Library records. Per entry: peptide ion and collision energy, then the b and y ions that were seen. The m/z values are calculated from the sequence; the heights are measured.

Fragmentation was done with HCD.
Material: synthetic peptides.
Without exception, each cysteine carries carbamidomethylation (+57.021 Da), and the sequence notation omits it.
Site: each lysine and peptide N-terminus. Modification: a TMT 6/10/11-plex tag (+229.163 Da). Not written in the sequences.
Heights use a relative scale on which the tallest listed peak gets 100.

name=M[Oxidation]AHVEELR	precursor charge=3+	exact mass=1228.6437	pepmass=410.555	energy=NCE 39
m/z|height|ion
175.119|62|y1
288.203|100|y2
293.154|23|b3++
342.689|2|b4++
377.206|25|b1
391.711|13|y6++
407.210|4|b5++
417.246|32|y3
427.230|7|y7++
448.243|23|b2
528.273|14|b7++
546.288|70|y4
585.302|8|b3
645.357|44|y5
782.416|3|y6
853.453|2|y7

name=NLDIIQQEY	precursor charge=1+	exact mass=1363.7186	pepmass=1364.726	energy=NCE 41
m/z|height|ion
344.213|20|b1
457.297|8|b2
572.324|100|b3
685.408|11|b4
798.492|4|b5
926.551|1|b6

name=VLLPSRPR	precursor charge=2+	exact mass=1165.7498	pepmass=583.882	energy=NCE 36
m/z|height|ion
175.119|88|y1
272.172|50|y2
329.239|98|b1
419.767|4|y7++
428.273|6|y3
442.323|84|b2
448.300|35|b6++
496.826|14|b7++
555.407|100|b3
612.358|67|y5
725.442|36|y6
739.492|11|b5
838.526|60|y7
895.593|18|b6

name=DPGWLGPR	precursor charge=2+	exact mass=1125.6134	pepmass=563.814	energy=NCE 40
m/z|height|ion
175.119|12|y1
272.172|4|y2
329.193|6|y3
345.197|68|b1
442.277|4|y4
499.271|13|b3
628.357|2|y5
685.351|23|b4
782.431|100|y7
798.435|7|b5
855.456|6|b6

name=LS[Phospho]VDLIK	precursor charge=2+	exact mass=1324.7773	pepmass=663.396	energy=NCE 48
m/z|height|ion
343.254|51|b1
376.276|100|y1
489.360|32|y2
602.444|35|y3
717.471|11|y4
816.539|3|y5

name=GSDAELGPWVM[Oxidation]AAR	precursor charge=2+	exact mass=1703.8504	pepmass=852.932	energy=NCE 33
m/z|height|ion
175.119|33|y1
246.156|5|y2
287.192|10|b1
317.193|10|y3
374.224|9|b2
464.229|2|y4
489.251|100|b3
560.288|12|b4
563.297|2|y5
689.330|53|b5
802.414|40|b6
846.429|4|y7
859.436|47|b7
903.451|5|y8
956.489|2|b8
1016.535|5|y9
1142.568|13|b9
1145.577|2|y10
1216.614|9|y11
1241.636|10|b10

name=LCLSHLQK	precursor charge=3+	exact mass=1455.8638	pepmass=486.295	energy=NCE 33
m/z|height|ion
252.671|2|y2++
309.213|3|y3++
343.254|5|b1
376.276|39|y1
377.742|22|y4++
420.734|64|b5++
477.276|16|b6++
503.285|13|b2
504.334|100|y2
541.305|8|b7++
557.816|5|y7++
616.369|19|b3
617.418|60|y3
703.401|66|b4
754.477|4|y4
840.460|11|b5
953.544|1|b6

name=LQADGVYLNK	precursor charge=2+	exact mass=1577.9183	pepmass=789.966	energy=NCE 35
m/z|height|ion
343.254|88|b1
376.276|58|y1
471.313|68|b2
490.319|59|y2
542.350|23|b3
603.403|38|y3
657.377|100|b4
714.398|42|b5
766.466|52|y4
813.467|48|b6
865.534|7|y5
922.556|52|y6
976.530|27|b7
1037.583|12|y7
1089.614|9|b8
1108.620|11|y8
1203.657|6|b9
1236.679|8|y9

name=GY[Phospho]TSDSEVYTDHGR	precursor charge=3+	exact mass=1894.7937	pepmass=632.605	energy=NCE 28
m/z|height|ion
175.119|3|y1
185.103|1|y3++
232.140|2|y2
293.141|2|y5++
369.199|4|y3
374.672|10|y6++
424.206|9|y7++
484.226|4|y4
488.728|3|y8++
530.221|2|b2
532.244|6|y9++
585.274|16|y5
631.269|2|b3
633.273|100|y11++
748.337|27|y6
833.328|14|b5
847.406|7|y7
920.360|4|b6
1049.403|13|b7
1148.471|6|b8

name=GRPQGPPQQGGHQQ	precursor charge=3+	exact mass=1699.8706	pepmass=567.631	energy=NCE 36
m/z|height|ion
147.076|8|y1
222.150|3|b2++
270.676|2|b3++
275.135|10|y2
334.706|2|b4++
363.216|7|b5++
411.743|7|b6++
412.194|6|y3
443.293|3|b2
460.269|5|b7++
469.215|2|y4
488.733|2|y9++
524.298|24|b8++
526.237|3|y5
540.346|1|b3
588.328|23|b9++
616.839|26|b10++
645.349|100|b11++
668.404|1|b4
713.879|39|b12++
725.426|2|b5
777.908|3|b13++
879.407|2|y8
1047.590|1|b8
1289.691|4|b11

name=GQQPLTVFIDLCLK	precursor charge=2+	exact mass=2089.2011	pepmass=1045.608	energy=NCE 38
m/z|height|ion
287.192|24|b1
376.276|66|y1
415.250|57|b2
489.360|26|y2
543.309|100|b3
640.362|9|b4
649.390|32|y3
753.446|30|b5
762.474|63|y4
854.493|29|b6
877.501|27|y5
953.562|20|b7
990.586|14|y6
1100.630|19|b8
1137.654|20|y7
1213.714|9|b9
1236.722|6|y8
1328.741|16|b10
1337.770|10|y9
1547.907|15|y11